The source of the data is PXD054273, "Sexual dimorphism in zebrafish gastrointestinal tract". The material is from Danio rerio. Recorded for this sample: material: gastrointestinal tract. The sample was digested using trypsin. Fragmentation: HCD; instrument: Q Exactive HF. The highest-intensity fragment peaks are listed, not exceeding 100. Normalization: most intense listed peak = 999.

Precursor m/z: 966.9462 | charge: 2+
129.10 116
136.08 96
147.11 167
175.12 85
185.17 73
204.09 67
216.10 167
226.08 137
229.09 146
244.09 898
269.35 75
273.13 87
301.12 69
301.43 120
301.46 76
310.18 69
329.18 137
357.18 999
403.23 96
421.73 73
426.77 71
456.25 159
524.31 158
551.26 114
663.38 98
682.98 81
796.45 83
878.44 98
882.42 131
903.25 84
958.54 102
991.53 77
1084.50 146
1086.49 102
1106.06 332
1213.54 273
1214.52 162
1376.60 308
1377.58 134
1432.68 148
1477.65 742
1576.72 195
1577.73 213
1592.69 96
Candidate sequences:
- NELVTYEW[Oxidation]NDETLYK: 90%
Modified residues: oxidation on W8; Precursor mass error: -0.5 ppm; Matched intensity: 65%; Organism: Danio rerio; Measured neutral mass: 1931.878 Da; Residues the ladder does not order: N1-E2, N9-E11, T12-L13
Assignments:
mz,ion
357.18,b3
244.09,b2
1477.65,y11
1376.60,y10
1213.54,y9
1577.73,y12 isotope
1576.72,y12
147.11,y1
216.10,a2
456.25,b4
524.31,y4
1084.50,y8
329.18,a3
226.08,b2-H2O
882.42,y7
129.10,y1-H2O
136.08,Y immonium
310.18,y2